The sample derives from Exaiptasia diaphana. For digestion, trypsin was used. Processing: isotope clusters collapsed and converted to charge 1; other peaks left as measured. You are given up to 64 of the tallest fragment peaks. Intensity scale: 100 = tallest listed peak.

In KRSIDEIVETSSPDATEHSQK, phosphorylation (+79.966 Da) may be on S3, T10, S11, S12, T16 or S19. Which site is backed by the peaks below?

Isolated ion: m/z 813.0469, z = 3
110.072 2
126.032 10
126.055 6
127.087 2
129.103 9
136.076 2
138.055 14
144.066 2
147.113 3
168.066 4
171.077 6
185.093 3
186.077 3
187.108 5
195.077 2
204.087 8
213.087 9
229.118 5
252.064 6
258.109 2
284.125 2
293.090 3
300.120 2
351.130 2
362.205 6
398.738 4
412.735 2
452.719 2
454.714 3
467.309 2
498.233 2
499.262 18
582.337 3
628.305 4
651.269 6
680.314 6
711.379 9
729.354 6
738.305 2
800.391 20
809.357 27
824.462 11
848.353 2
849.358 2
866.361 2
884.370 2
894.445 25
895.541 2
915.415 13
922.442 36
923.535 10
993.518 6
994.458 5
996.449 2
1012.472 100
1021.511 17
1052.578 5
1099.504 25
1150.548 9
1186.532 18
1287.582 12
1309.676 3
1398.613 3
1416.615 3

Site = S3; peptide = KRS(ph)IDEIVETSSPDATEHSQK. Checked against b6 at 809.357, b7 at 922.442 and b8 at 1021.511: S3 fits, no fit for T10. There is a fit between b6 at 809.357, b7 at 922.442 and y11 at 1186.532 and S3, and none between b6 at 809.357, b7 at 922.442 and y11 at 1186.532 and S11. The assignment to S3 agrees with b6 at 809.357, b7 at 922.442 and y10 at 1099.504, while the assignment to S12 does not.

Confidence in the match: 0.99
Marked peaks: 110.072 = immonium H, 129.103 = y1-H2O, 147.113 = y1, 185.093 = internal SP, 213.087 = internal PD, 229.118 = internal ID, 284.125 = internal PDA, 300.120 = internal SPD, 362.205 = y3, 412.735 = b7-H3PO4^2, 452.719 = b7-H2O^2, 467.309 = b4-H3PO4, 499.262 = y4, 582.337 = b5-H3PO4, 628.305 = y5, 680.314 = b5, 711.379 = b6-H3PO4, 729.354 = y6, 800.391 = y7, 809.357 = b6, 824.462 = b7-H3PO4, 894.445 = a7, 915.415 = y8, 922.442 = b7, 923.535 = b8-H3PO4, 993.518 = a8, 994.458 = y9-H2O, 1012.472 = y9, 1021.511 = b8, 1052.578 = b9-H3PO4, 1099.504 = y10, 1150.548 = b9, 1186.532 = y11, 1287.582 = y12, 1398.613 = y13-H2O, 1416.615 = y13